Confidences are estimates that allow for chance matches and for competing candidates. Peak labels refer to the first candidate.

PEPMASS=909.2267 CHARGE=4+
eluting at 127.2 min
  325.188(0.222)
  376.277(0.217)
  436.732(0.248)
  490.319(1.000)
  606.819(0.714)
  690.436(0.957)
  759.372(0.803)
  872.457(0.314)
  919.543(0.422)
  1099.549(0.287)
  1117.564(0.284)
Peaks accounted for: 376.277 [y1 +K(tmt)] | 490.319 [y2 +N] | 690.436 [y4 +SI] | 919.543 [y6 +TQ] | 759.372 [b5] | 872.457 [b6 +L] | 1117.564 [b9 +GST] | 1099.549 [b9-H2O]
Possible sequences:
1) (tmt)-EAVDDLGSTLAEVASAAGAVGGMVNSITQSINK(tmt) (confidence 0.60)
2) another sequence or form (confidence 0.40)

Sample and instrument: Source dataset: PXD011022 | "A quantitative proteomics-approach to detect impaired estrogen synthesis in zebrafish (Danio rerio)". Organism(s): Danio rerio. Recorded for this sample: material: testis; time: 21 days exposure. Proteolytic enzyme: trypsin. Instrument for these spectra: Q Exactive.